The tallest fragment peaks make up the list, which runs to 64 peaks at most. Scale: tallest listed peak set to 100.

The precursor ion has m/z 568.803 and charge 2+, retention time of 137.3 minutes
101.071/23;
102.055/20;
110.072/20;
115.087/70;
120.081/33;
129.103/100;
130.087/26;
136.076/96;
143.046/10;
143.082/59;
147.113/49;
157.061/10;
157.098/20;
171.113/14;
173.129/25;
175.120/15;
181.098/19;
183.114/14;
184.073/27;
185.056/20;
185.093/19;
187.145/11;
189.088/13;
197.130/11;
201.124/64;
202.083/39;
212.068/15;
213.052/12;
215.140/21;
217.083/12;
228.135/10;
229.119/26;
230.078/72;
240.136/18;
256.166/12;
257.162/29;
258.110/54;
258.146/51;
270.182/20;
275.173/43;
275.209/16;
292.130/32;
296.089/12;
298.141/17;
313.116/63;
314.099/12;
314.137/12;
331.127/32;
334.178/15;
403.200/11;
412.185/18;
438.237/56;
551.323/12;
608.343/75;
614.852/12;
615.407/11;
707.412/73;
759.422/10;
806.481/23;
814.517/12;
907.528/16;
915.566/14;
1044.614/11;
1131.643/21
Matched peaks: 147.113 is y(1) +K, 275.173 is y(2) +Q, 438.237 is y(3) +Y, 551.323 is y(4) +L, 608.343 is y(5) +G, 707.412 is y(6) +V, 806.481 is y(7) +V, 907.528 is y(8) +T, 230.078 is b(2) +ND, 331.127 is b(3) +T, 129.103 is y(1)-H2O, 130.087 is y(1)-NH3, 257.162 is y(2)-H2O, 258.146 is y(2)-NH3, 212.068 is b(2)-H2O, 213.052 is b(2)-NH3, 313.116 is b(3)-H2O, 314.099 is b(3)-NH3, 412.185 is b(4)-H2O, 202.083 is a(2), 157.098 is internal VG, 171.113 is internal GL, 173.129 is internal TV-CO, 183.114 is internal TV-H2O, 189.088 is internal DT-CO, 201.124 is internal TV, 217.083 is internal DT, 256.166 is internal VVG, 270.182 is internal VGL, 292.130 is internal YQ, 334.178 is internal GLY, 101.071 is imm(Q), 136.076 is imm(Y)
Peptide matches: {"NDTVVGLYQK": "99%"}
Elemental formula: C50H81N13O17
Matched intensity: 65%
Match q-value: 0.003
Peptide ends: one end was not made by the enzyme

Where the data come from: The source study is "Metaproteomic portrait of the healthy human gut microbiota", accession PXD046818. Sample conditions: organism: human gut metagenome; material: feces; clinical group: healthy. Digestion of the proteins employed trypsin. MS/MS on orbitrap, fragmentation by HCD.